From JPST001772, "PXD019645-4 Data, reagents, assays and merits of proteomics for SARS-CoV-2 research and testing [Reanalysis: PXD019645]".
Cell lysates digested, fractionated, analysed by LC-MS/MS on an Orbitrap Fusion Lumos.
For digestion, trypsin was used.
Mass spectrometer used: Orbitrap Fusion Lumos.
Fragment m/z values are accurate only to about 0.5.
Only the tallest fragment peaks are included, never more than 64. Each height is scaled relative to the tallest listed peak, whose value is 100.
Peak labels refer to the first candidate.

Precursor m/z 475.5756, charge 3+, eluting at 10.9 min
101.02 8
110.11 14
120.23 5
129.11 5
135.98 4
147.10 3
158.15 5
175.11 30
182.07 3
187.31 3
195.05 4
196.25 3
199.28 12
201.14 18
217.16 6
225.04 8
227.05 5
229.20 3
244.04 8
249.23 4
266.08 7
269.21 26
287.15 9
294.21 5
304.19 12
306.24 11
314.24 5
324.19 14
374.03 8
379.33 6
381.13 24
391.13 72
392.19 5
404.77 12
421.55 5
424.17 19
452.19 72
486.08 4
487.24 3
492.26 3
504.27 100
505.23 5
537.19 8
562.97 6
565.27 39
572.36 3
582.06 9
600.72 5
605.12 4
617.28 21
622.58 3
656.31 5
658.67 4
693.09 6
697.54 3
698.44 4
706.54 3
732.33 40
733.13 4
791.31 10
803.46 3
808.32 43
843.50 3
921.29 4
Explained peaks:
y1: 175.11
y2: 304.19
y3: 391.13
y4: 504.27
y5: 617.28
y6: 732.33
b3: 324.19
b4: 381.13
b5: 452.19
b6: 565.27
b8: 808.32
b8++: 404.77
y2-NH3: 287.15
b8-NH3: 791.31
a5: 424.17
Imm-H: 110.11
y3 isotope: 392.19
y4 isotope: 505.23
y6 isotope: 733.13
Sequences that fit:
1) DAHGAIQDLLSER - confident, 99%
Modified residues: none; Elemental formula: C59H97N19O22; Theoretical neutral mass: 1423.7056 Da; Mass error: -0.4 ppm; Cleavages seen: 10 of 12; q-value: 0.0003; Observed mass: 1423.705 Da; Residues whose order the peaks leave open: D1-H3